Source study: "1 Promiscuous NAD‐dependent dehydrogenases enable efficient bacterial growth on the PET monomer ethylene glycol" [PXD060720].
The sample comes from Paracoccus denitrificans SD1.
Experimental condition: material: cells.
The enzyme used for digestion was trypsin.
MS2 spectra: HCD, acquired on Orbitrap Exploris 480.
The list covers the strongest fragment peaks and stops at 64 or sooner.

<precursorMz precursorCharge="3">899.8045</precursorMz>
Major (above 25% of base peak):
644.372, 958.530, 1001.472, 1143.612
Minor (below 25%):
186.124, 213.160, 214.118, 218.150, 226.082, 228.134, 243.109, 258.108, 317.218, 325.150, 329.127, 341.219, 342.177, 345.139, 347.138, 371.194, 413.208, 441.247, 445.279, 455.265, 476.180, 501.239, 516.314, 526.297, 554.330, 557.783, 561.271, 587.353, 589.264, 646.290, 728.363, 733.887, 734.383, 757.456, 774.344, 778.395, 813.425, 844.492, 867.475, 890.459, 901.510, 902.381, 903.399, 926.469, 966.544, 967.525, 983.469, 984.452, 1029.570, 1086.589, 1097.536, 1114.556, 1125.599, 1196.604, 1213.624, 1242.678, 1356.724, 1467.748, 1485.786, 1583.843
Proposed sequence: MSQELGQQVIVQNVGGAGGSLGAAQVAK
Estimated confidence: confident
Error: +0.0 ppm
Backbone bonds with an ion: 23 of 27
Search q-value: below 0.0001
Neutral mass: 2696.392 Da
What each peak is: 186.124 int(NV-CO), 213.160 int(VI), 214.118 int(NV), 218.150 y2, 228.134 int(QV), 243.109 int(QN), 258.108 int(QE), 317.218 y3, 329.127 b3-H2O, 341.219 int(QVI), 342.177 int(VQN), 345.139 int(SQE), 347.138 b3, 371.194 int(QEL), 441.247 int(VQNV), 445.279 y4, 455.265 int(IVQN), 476.180 b4, 516.314 y5, 561.271 a5, 587.353 y6, 589.264 b5, 644.372 y7, 646.290 b6, 733.887 y17-H2O 2+, 734.383 y17-NH3 2+, 757.456 y8, 774.344 b7, 844.492 y9, 901.510 y10, 958.530 y11, 983.469 b9-H2O, 984.452 b9-NH3, 1001.472 b9, 1029.570 y12, 1086.589 y13, 1097.536 b10-NH3, 1114.556 b10, 1125.599 y14-H2O, 1143.612 y14, 1196.604 b11-NH3, 1213.624 b11, 1242.678 y15, 1356.724 y16, 1467.748 y17-NH3, 1583.843 y18